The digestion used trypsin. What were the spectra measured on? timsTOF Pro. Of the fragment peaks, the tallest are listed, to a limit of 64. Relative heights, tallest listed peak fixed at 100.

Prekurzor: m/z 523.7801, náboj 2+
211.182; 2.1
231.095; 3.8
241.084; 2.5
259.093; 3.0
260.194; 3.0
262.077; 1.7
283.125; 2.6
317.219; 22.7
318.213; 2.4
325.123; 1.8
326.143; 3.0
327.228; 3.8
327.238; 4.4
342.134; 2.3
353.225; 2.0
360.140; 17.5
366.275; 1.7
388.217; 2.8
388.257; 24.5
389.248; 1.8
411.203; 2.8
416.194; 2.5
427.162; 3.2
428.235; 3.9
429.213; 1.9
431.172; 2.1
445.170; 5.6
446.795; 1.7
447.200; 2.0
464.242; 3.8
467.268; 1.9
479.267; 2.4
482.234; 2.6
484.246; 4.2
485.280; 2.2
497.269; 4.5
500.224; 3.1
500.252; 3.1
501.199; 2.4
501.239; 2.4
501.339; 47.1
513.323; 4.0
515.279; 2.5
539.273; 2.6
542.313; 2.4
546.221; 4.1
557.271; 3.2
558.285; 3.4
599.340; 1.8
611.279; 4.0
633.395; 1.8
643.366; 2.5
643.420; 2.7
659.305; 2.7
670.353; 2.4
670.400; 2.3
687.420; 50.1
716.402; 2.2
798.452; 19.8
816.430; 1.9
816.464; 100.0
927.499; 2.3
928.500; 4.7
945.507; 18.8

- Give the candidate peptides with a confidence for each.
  {"TEEWLAGLK": "99%"}

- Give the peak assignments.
  b2 231.095
internal EE-H2O 241.084
internal EE 259.093
y2 260.194
y3 317.219
b3-H2O 342.134
b3 360.140
y4 388.257
internal EWL-H2O 411.203
internal EEW-H2O 427.162
internal EWL 429.213
internal EEW 445.170
internal EWLA 500.252
y5 501.339
b4 546.221
b5 659.305
y6-NH3 670.400
y6 687.420
y7-H2O 798.452
y7 816.464
y8-H2O 927.499
y8 945.507

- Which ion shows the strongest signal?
  Ion y7 is the peak at m/z 816.464: the last 7 residues (EWLAGLK), charge 1+.

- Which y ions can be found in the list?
  y2, y3, y4, y5, y6, y7 and y8.

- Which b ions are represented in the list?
  b2, b3, b4 and b5.

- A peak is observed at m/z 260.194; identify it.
  The ion y2 accounts for m/z 260.194: the last 2 residues (LK), charge 1+.